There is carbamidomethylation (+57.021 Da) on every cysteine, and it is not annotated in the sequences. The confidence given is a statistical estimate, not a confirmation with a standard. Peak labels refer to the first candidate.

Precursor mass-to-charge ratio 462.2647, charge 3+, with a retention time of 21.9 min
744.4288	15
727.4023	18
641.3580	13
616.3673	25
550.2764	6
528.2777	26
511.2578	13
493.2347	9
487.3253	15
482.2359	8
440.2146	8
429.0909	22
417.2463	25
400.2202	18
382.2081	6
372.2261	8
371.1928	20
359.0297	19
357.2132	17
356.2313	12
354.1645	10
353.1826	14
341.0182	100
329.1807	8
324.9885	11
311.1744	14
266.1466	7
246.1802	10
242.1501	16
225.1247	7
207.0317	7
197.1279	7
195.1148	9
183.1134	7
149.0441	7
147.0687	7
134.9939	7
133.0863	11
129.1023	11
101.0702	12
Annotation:
- y2 +VK, 246.1802
- y4 +LQ, 487.3253
- y5 +E, 616.3673
- y6 +Q, 744.4288
- b3 +KAE, 329.1807
- b4 +A, 400.2202
- b5 +Q, 528.2777
- b6 +L, 641.3580
- y1-H2O, 129.1023
- y3-H2O, 356.2313
- y3-NH3, 357.2132
- y6-NH3, 727.4023
- b2-NH3, 183.1134
- b3-H2O, 311.1744
- b4-H2O, 382.2081
- b5-NH3, 511.2578
- a4, 372.2261
- int(LQE-H2O), 353.1826
- int(LQE), 371.1928
- Q immonium, 101.0702
ID: KAEAQLQELQVK, probability 99%
Chemical formula: C60H105N17O20
Monoisotopic mass: 1383.7722 Da
Precursor error: +0.1 ppm
Share of listed intensity explained: 48%
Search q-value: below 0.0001
From protein: Myosin-9 (MYH9, G1SL68)
Residues: 1249-1260
Measured neutral mass: 1383.772 Da
Residues whose order the peaks leave open: K1-E3, L9-Q10, V11-K12

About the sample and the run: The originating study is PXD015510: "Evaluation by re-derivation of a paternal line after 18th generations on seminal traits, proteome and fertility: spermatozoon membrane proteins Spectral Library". The sample comes from Oryctolagus cuniculus cuniculus. Recorded for this sample: strain: paternal line R; material: spermatozoa. Digested with trypsin. Instrument: TripleTOF 5600.